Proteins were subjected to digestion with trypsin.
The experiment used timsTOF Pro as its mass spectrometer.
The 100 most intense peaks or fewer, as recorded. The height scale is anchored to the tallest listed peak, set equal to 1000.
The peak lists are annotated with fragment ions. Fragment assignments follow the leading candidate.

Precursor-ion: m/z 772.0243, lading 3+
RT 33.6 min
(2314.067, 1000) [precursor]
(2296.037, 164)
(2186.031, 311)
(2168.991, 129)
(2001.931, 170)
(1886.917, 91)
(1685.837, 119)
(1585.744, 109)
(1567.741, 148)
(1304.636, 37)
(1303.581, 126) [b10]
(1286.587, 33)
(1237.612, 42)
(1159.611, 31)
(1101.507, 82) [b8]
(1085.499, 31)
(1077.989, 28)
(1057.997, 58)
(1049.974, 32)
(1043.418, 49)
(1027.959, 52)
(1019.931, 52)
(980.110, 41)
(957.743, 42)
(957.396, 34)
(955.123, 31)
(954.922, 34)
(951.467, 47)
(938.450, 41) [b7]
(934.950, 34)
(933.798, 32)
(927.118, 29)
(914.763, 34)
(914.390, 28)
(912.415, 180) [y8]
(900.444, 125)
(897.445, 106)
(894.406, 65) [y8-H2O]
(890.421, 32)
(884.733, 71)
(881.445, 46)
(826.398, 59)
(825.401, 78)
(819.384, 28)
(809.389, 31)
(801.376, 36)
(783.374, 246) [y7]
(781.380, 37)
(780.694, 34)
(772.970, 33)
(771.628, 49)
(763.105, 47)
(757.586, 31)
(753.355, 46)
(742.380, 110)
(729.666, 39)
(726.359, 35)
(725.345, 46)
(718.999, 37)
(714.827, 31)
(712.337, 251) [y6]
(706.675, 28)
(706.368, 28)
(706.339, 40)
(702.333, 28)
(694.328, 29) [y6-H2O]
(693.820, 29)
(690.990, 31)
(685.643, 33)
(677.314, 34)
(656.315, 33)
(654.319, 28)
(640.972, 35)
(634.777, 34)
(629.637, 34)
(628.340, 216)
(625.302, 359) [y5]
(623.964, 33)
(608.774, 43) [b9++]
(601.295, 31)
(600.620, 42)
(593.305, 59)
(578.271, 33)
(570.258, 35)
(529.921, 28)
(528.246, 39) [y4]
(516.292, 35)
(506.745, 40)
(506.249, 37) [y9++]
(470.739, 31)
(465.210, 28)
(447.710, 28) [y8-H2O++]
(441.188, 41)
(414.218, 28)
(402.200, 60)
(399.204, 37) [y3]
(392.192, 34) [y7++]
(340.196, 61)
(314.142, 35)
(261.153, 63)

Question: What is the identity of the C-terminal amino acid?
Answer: Arginine [R].

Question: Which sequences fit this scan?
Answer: FIEKEYQYDSVEASPESHR, firm, 99%

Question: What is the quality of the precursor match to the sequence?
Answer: Compared with the calculated m/z (772.0256), the error amounts to -1.7 ppm.

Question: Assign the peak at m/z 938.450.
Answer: m/z 938.450 is assigned as b7, that is, the first 7 residues (FIEKEYQ), charge 1+.

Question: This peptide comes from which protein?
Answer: Molybdate transport system ATP-binding protein (SAMN05444388_10432, A0A1M5M387), residues 49 to 67.